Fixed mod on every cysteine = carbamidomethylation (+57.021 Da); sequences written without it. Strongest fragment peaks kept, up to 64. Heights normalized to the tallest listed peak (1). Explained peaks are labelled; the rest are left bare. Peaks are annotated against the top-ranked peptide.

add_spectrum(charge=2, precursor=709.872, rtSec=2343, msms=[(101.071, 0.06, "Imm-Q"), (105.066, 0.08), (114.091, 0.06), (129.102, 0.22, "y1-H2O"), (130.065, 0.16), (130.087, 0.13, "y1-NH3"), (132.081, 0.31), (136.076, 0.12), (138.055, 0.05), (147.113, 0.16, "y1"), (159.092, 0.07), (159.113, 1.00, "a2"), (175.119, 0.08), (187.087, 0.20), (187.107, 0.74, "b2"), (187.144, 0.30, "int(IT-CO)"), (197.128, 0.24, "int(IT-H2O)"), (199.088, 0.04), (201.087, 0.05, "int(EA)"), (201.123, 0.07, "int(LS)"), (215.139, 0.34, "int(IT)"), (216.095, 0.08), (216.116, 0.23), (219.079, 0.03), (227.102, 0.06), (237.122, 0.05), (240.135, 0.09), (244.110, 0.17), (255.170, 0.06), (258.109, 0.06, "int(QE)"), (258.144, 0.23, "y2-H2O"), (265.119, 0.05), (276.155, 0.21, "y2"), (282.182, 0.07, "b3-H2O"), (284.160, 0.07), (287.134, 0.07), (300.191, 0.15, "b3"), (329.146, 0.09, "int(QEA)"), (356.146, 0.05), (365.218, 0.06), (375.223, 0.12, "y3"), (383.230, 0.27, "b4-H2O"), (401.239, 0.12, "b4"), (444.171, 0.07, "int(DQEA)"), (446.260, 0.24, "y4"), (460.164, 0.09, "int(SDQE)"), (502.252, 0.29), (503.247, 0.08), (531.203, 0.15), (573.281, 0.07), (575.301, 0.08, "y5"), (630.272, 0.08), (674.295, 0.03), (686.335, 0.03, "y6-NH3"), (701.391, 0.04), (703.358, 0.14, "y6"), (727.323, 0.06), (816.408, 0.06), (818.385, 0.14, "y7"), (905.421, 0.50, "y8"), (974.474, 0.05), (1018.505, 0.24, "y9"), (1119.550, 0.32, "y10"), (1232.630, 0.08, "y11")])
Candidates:
1. SVITLSDQEAVEK: 0.99
Modifications: none
Elemental formula: C60H103N15O24
Intensity explained: 68%
Bonds covered: 11 of 12
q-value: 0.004
Protein match: Thioredoxin domain-containing protein (PTTT1_LOCUS1721, A0A8J9SUH8)
Position in protein: 29-41
Precursor neutral mass: 1417.729 Da

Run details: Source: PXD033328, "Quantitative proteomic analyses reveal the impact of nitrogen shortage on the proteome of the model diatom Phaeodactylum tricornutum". Source species: Phaeodactylum tricornutum. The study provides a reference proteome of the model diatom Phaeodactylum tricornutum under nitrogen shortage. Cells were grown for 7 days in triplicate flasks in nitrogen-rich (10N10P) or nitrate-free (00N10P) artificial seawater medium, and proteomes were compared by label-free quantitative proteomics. Recorded for this sample: strain: Pt1 CCMP2561; material: cells; time: 7 days. Protease: trypsin. Fragment spectra were generated by HCD and measured on Q Exactive HF.